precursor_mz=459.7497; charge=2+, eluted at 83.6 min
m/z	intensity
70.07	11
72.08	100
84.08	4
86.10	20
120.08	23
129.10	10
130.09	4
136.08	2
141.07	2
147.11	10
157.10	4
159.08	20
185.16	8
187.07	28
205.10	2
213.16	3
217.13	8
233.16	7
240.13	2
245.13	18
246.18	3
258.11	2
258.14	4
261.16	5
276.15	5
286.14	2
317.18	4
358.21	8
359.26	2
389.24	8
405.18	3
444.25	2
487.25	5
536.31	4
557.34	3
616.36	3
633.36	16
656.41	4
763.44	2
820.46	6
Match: DAVPFLEK - high, 99%
Modified residues: none | Error: -1.1 ppm | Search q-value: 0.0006
Peak identities: 70.07 = imm. P; 72.08 = imm. V; 84.08 = imm. K-17; 86.10 = imm. L/I; 120.08 = imm. F; 129.10 = y1-18; 130.09 = y1-17; 147.11 = y1; 159.08 = a2; 187.07 = b2; 217.13 = int. PF-28; 233.16 = int. FL-28; 245.13 = int. PF; 258.14 = a3; 261.16 = int. FL; 276.15 = y2; 286.14 = b3; 317.18 = y5(2+); 358.21 = int. PFL; 389.24 = y3; 487.25 = int. PFLE; 536.31 = y4; 633.36 = y5
Another precursor seems to contribute: VGFEQLVK, charge 2, m/z 460.27; its peaks: 157.10 = b2; 246.18 = y2; 359.26 = y3; 616.36 = y5; 763.44 = y6; 820.46 = y7

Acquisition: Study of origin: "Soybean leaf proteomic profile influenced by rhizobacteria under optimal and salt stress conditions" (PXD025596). This sample is of Glycine max origin. Recorded for this sample: material: leaf; setting: growth chamber, vermiculite; time: 28 days after planting. Digestion of the proteins employed trypsin. The instrument was Q Exactive HF.